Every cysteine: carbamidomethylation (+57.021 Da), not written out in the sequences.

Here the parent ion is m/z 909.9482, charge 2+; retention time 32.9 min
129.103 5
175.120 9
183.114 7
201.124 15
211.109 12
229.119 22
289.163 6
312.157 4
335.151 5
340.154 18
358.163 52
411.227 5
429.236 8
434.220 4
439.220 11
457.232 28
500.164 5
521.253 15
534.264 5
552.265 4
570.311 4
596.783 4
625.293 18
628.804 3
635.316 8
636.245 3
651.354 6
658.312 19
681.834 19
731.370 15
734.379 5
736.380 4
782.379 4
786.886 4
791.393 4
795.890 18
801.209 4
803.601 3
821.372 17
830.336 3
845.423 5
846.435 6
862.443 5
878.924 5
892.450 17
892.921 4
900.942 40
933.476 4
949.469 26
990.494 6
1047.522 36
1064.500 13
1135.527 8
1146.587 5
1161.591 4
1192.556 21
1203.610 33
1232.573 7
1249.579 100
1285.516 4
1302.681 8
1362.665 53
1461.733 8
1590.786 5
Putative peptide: EVEVIGGADKYHSVCR (confidence 0.99)
Modifications: only the fixed ones
Elemental formula: C77H123N23O26S
Calculated mass: 1817.8730 Da
Cleavages seen: 15 of 15
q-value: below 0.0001
From protein: Thymidine kinase, cytosolic (TK1, P04183)
Position in protein: 171-186
Species: Homo sapiens
Order not fixed by the main ion series: none
Ion assignments:
175.120: y1
201.124: a2
211.109: b2-H2O
229.119: b2
335.151: y2
340.154: b3-H2O
358.163: b3
429.236: a4
434.220: y3
439.220: b4-H2O
457.232: b4
521.253: y4
570.311: b5
596.783: y10²⁺
625.293: y11²⁺
658.312: y5
681.834: y12²⁺
731.370: y13²⁺
786.886: y14-H2O²⁺
795.890: y14²⁺
821.372: y6
845.423: y15²⁺
900.942: precursor-H2O²⁺
949.469: y7
1064.500: y8
1135.527: y9
1161.591: b11
1192.556: y10
1249.579: y11
1362.665: y12
1461.733: y13
1590.786: y14

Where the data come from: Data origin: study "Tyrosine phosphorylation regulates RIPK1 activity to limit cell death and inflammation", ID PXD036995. The sample was sourced from Homo sapiens. The proteins had been digested by trypsin. Which instrument and fragmentation? Orbitrap Fusion and HCD.